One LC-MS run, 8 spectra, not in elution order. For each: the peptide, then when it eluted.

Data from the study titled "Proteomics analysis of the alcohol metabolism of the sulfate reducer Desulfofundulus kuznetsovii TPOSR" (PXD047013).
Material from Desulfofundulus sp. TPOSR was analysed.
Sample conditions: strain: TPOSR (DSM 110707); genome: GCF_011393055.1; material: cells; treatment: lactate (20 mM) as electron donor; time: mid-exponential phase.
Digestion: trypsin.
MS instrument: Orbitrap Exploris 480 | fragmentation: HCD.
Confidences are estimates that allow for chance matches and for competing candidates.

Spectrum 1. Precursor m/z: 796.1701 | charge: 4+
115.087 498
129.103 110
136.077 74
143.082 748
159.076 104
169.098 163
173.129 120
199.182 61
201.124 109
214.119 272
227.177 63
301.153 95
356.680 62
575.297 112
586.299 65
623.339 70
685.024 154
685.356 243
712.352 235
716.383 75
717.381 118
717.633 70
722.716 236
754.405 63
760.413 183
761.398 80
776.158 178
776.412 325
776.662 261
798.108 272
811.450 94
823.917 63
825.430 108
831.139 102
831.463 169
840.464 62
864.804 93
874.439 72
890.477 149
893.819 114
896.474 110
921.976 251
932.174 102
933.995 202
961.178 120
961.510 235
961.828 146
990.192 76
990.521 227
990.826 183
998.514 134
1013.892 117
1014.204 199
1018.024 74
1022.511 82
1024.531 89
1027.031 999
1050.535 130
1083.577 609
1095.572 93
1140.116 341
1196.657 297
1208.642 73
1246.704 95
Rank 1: AAASSDSTVLLLGESGTGKDILAQAIHNASQR
Probability correct: 99%
Other possibilities: none in contention
Assigned peaks: a2 115.087 | b2 143.082 | int(AS) 159.076 | int(TV-CO) 173.129 | int(LL-CO) 199.182 | int(TV) 201.124 | b3 214.119 | int(LL) 227.177 | b4 301.153 | y6^2 356.680 | y5 575.297 | y20^3 685.024 | y20^3 M+1 685.356 | y6 712.352 | y21^3 722.716 | y22^3 760.413 | y23^3 798.108 | y15^2 811.450 | y7 825.430 | y24^3 831.139 | y25^3 864.804 | y17^2 890.477 | y26^3 893.819 | y8 896.474 | y27^3 932.174 | y18^2 933.995 | y28^3 961.178 | y28^3 M+1 961.510 | y29^3 990.192 | y29^3 M+1 990.521 | y19^2 998.514 | y20-H2O^2 1018.024 | y9 1024.531 | y20^2 1027.031 | y21^2 1083.577 | y10 1095.572 | y22^2 1140.116 | y23^2 1196.657 | y11 1208.642
RT: 39.2 min

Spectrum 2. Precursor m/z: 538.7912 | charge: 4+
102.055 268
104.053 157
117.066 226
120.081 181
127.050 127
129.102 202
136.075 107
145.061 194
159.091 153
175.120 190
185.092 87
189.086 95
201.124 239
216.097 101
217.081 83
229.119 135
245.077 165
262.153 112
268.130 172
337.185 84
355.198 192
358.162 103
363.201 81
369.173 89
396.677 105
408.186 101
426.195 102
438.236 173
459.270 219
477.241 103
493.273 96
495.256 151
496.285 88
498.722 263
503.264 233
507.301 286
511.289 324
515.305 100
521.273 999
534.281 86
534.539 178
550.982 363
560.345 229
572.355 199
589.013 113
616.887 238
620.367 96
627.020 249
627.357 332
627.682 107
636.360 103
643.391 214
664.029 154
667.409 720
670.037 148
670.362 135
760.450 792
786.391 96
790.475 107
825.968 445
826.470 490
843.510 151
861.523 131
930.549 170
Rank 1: GSEDIMWTIKFRNGTIKR
Probability correct: 99%
Other possibilities: none in contention
Assigned peaks: imm E 102.055 | imm M 104.053 | a2 117.066 | imm F 120.081 | b2-H2O 127.050 | b2 145.061 | imm W 159.091 | y1 175.120 | int(EDI) 358.162 | y12^3 507.301 | p-H2O^4 534.281 | p-NH3^4 534.539 | y13^3 550.982 | y9^2 560.345 | y10^2 616.887 | y15^3 627.020 | y15^3 M+1 627.357 | y11^2 667.409 | y16^3 670.037 | y12^2 760.450 | y13^2 825.968 | y13^2 M+1 826.470
RT: 26.4 min

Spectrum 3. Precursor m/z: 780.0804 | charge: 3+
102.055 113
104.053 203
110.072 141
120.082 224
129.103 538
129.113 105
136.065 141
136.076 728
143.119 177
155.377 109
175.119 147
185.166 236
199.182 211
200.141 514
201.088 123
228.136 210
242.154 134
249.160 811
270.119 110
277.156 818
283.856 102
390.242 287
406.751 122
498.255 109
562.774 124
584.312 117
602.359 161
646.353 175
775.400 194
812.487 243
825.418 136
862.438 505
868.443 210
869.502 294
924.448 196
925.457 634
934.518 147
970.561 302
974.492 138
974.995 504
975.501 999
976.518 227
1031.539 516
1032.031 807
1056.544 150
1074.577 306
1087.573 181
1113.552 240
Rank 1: LYLVNSGEMEKVISEGTELAR
Probability correct: 90%
Other possibilities: none in contention
Assigned peaks: imm E 102.055 | imm M 104.053 | imm R 129.113 | imm Y 136.076 | y1 175.119 | a2 249.160 | b2 277.156 | b3 390.242 | y6 646.353 | y7 775.400 | y8 862.438 | y16^2 868.443 | y17^2 925.457 | y18^2 974.995 | y9 975.501 | y19^2 1031.539 | y10 1074.577
RT: 42.3 min

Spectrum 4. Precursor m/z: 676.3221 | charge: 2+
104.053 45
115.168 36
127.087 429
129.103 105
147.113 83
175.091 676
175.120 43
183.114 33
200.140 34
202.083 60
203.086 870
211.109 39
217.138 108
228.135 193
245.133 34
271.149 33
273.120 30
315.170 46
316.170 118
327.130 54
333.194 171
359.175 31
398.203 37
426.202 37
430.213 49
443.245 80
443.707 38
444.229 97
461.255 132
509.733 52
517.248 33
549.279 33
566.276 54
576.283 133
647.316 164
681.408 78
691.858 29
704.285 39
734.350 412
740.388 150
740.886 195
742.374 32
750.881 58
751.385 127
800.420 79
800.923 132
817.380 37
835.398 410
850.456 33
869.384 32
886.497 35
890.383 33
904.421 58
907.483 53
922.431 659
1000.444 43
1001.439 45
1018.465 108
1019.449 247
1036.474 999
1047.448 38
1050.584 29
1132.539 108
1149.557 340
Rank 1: AMINSTSADQWK
Probability correct: 99%
Other possibilities: none in contention
Assigned peaks: imm M 104.053 | y1-H2O 129.103 | y1 147.113 | a2 175.091 | int(IN-CO) 200.140 | int(NS) 202.083 | b2 203.086 | int(MI-CO) 217.138 | int(IN) 228.135 | int(MI) 245.133 | int(INS) 315.170 | b3 316.170 | y2 333.194 | int(MIN) 359.175 | b4 430.213 | y3-H2O 443.245 | y3-NH3 444.229 | y3 461.255 | y9-H2O^2 509.733 | b5 517.248 | y10-H2O^2 566.276 | y4 576.283 | y5 647.316 | y6 734.350 | y7-H2O 817.380 | y7 835.398 | y8-H2O 904.421 | y8 922.431 | b10-H2O 1001.439 | y9-H2O 1018.465 | b10 1019.449 | y9 1036.474 | y10-NH3 1132.539 | y10 1149.557
RT: 21.8 min

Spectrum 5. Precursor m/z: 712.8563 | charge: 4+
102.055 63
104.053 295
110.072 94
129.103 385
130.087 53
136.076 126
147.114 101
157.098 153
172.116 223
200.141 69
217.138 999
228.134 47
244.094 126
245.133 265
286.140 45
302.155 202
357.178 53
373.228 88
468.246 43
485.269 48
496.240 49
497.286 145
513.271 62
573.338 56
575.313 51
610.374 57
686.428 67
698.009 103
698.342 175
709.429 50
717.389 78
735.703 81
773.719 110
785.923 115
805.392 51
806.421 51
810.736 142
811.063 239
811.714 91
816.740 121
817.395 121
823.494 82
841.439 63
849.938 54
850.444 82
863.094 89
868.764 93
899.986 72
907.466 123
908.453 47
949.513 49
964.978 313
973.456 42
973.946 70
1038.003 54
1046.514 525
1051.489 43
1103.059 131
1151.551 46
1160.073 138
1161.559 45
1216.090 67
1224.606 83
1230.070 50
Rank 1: MLGVENLYDDQHMQLTHHLNQALK
Probability correct: 99%
Other possibilities: none in contention
Assigned peaks: imm E 102.055 | imm M 104.053 | imm H 110.072 | y1-H2O 129.103 | y1-NH3 130.087 | imm Y 136.076 | y1 147.114 | int(GV) 157.098 | int(NL-CO) 200.141 | a2 217.138 | int(NL) 228.134 | int(EN) 244.094 | b2 245.133 | int(GVE) 286.140 | b3 302.155 | int(ENL) 357.178 | y5 573.338 | y6 686.428 | y17^3 698.009 | y17^3 M+1 698.342 | y12^2 717.389 | y18^3 735.703 | y19^3 773.719 | y13^2 785.923 | y20^3 816.740 | y14-NH3^2 841.439 | y22^3 868.764 | y15^2 907.466 | y16^2 964.978 | y17-NH3^2 1038.003 | y17^2 1046.514 | y18^2 1103.059 | y19-NH3^2 1151.551 | y19^2 1160.073 | y20-NH3^2 1216.090 | y20^2 1224.606
RT: 29.3 min

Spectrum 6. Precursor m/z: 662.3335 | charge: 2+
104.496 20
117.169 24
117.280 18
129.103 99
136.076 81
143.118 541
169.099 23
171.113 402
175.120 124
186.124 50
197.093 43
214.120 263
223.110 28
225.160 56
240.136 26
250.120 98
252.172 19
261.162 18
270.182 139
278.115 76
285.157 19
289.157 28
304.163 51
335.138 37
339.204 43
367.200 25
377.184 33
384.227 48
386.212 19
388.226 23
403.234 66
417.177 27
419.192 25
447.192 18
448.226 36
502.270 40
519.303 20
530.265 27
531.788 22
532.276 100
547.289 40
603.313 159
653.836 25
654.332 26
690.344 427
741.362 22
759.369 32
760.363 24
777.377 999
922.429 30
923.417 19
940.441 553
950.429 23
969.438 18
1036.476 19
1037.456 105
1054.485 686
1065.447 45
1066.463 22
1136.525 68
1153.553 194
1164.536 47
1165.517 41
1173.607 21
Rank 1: GIVNYSSAEVER
Probability correct: 99%
Other possibilities: none in contention
Assigned peaks: imm Y 136.076 | a2 143.118 | b2 171.113 | y1 175.120 | int(VN-CO) 186.124 | int(VN) 214.120 | int(NY-CO) 250.120 | b3-H2O 252.172 | b3 270.182 | int(NY) 278.115 | y2 304.163 | b4-NH3 367.200 | int(VNY) 377.184 | b4 384.227 | y3 403.234 | b5-NH3 530.265 | y4 532.276 | b5 547.289 | y5 603.313 | y6 690.344 | y7-H2O 759.369 | y7 777.377 | y8-H2O 922.429 | y8-NH3 923.417 | y8 940.441 | y9-H2O 1036.476 | y9-NH3 1037.456 | y9 1054.485 | y10-NH3 1136.525 | y10 1153.553
RT: 20.5 min

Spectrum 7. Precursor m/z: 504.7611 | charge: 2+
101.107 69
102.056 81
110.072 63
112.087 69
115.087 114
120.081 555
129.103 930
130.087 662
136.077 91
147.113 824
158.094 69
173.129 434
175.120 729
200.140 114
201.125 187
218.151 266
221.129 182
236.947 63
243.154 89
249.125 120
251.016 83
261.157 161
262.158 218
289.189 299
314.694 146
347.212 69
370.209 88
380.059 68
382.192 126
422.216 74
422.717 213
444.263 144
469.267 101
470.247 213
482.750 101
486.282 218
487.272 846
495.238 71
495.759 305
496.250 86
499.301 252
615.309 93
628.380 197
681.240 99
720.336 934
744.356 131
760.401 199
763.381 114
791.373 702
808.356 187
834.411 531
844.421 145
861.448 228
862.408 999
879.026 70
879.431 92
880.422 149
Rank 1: FTAREDAAK
Probability correct: 99%
Other possibilities: none in contention
Assigned peaks: imm K 101.107 | imm E 102.056 | imm R-NH3 112.087 | imm F 120.081 | y1-H2O 129.103 | y1-NH3 130.087 | y1 147.113 | y2-H2O 200.140 | y2-NH3 201.125 | y2 218.151 | a2 221.129 | b2 249.125 | y3 289.189 | y8-NH3^2 422.717 | p-H2O^2 495.759 | p-NH3^2 496.250 | b6 720.336 | y7 760.401 | a7 763.381 | b7 791.373 | a8 834.411 | y8-NH3 844.421 | y8 861.448 | b8 862.408
RT: 7.7 min

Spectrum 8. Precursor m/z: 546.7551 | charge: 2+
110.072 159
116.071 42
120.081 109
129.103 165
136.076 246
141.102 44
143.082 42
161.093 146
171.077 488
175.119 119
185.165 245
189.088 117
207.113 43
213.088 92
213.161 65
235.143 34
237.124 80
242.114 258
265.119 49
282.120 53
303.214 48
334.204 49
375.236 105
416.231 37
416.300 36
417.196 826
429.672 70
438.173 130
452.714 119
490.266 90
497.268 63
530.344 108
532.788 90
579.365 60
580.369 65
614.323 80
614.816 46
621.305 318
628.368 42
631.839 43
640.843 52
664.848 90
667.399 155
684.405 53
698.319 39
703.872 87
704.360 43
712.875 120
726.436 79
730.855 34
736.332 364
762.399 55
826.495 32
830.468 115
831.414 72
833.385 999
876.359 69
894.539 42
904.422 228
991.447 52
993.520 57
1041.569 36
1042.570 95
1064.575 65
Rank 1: TSAPDMDSLR
Probability correct: 99%
Other possibilities: none in contention
Assigned peaks: a2 161.093 | b2-H2O 171.077 | y1 175.119 | b2 189.088 | int(PD) 213.088 | b3-H2O 242.114 | y3 375.236 | y7^2 417.196 | y8^2 452.714 | y4 490.266 | y5 621.305 | y6 736.332 | y7 833.385 | y8 904.422 | y9 991.447
Likely interfering peptide: LVSGHTSEVFYIRK, charge 3, m/z 545.97; its peaks: b2 213.161 | y2 303.214 | y3 416.300 | y4 579.365 | y5 726.436 | y8 1041.569
RT: 18.4 min